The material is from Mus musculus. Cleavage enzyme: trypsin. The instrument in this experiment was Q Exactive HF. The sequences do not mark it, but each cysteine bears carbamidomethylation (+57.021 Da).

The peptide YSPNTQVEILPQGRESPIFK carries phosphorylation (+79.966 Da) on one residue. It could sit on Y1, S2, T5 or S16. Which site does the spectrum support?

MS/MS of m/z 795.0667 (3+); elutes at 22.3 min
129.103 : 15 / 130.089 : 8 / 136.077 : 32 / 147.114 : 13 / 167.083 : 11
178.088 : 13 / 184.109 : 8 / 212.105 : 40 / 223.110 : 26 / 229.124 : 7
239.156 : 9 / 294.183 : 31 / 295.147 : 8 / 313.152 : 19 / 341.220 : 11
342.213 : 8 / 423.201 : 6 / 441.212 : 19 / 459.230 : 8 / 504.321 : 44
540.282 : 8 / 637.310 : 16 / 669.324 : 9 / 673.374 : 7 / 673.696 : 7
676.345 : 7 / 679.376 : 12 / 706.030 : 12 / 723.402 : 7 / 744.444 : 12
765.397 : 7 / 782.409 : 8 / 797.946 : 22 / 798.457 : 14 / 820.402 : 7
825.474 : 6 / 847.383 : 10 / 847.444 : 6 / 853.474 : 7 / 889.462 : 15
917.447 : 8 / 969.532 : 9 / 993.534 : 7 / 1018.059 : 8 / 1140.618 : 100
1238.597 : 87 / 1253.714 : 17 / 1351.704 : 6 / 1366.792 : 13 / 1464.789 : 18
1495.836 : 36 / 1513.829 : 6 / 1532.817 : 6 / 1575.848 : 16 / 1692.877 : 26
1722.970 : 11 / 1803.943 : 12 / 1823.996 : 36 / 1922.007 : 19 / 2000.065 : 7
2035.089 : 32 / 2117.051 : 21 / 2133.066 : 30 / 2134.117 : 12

S16 bears the modification, and the peptide is YSPNTQVEILPQGRES(ph)PIFK. Checked against y10 at 1238.597, y12 at 1464.789 and y14 at 1692.877: S16 fits, no fit for T5. The fragment evidence, y10 at 1238.597, y14 at 1692.877 and y18 at 2133.066, agrees with S16 but not with S2. Looking at y10 at 1238.597, y14 at 1692.877 and y18 at 2133.066, the match is with S16, not with Y1.

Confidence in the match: 99%
What each peak is: y1 at 147.11 | y2 at 294.18 | y4 at 504.32 | y10 at 1238.60 | y11 at 1351.70 | y11^2 at 676.35 | y12 at 1464.79 | y14 at 1692.88 | y16 at 1922.01 | y18 at 2133.07 | y1-H2O at 129.10 | y1-NH3 at 130.09 | y10-H3PO4 at 1140.62 | y11-H3PO4 at 1253.71 | y12-H3PO4 at 1366.79 | y13-H3PO4 at 1495.84 | y14-H3PO4^2 at 797.95 | y15-H3PO4 at 1722.97 | y15-NH3 at 1803.94 | y16-H3PO4 at 1824.00 | y17-H3PO4^2 at 969.53 | y18-H3PO4 at 2035.09 | y18-H3PO4^2 at 1018.06 | a2 at 223.11 | internal-PN-CO at 184.11 | internal-PN at 212.11 | internal-PNT at 313.15 | internal-PNTQ at 441.21 | internal-PNTQV at 540.28 | internal-PNTQVE at 669.32 | Imm-Y at 136.08